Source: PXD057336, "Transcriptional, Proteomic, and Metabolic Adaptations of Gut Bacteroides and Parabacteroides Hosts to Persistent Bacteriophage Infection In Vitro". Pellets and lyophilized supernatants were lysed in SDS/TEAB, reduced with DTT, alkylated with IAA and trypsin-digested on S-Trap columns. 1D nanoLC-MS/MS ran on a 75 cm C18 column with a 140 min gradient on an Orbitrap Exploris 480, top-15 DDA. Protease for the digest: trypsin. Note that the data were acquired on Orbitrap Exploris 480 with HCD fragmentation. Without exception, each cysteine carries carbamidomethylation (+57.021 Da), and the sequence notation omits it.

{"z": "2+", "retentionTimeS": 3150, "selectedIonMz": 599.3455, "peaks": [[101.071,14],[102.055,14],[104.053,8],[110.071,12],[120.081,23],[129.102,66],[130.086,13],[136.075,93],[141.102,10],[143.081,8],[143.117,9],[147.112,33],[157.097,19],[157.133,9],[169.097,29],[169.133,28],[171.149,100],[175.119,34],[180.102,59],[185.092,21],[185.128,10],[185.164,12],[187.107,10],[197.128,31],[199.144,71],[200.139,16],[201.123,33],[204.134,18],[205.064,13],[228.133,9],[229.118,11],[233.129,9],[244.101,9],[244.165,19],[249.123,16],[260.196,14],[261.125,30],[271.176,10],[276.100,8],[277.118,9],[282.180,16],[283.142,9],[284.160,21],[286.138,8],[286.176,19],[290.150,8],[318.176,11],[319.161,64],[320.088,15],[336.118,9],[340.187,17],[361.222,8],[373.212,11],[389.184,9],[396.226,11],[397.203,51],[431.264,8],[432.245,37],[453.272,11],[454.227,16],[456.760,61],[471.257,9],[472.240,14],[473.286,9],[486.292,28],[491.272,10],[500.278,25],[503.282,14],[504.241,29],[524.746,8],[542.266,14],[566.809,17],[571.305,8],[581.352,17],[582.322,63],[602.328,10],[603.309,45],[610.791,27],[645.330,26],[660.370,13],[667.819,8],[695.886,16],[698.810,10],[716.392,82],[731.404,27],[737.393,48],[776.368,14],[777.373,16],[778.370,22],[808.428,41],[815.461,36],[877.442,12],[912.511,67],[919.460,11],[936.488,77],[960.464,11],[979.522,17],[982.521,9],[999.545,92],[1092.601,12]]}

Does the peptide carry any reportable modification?
None.

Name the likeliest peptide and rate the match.
VVSPVLVNNEK
Assignment confidence: near certain, 99%

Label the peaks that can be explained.
| m/z | ion |
|---|---|
| 102.055 | immonium E |
| 129.102 | y1-H2O |
| 130.086 | y1-NH3 |
| 147.112 | y1 |
| 171.149 | a2 |
| 199.144 | b2 |
| 284.160 | int. VSP |
| 286.176 | b3 |
| 456.760 | y8++ |
| 491.272 | y9-H2O++ |
| 500.278 | y9++ |
| 504.241 | y4 |
| 603.309 | y5 |
| 716.392 | y6 |
| 815.461 | y7 |
| 912.511 | y8 |
| 982.521 | y9-NH3 |
| 999.545 | y9 |
Probably mixed in: M[Oxidation]GDVMGDLQGR (2+, m/z 597.76): y1 175.119, b2 205.064, b3 320.088, y4 473.286, y6 645.330, y7 776.368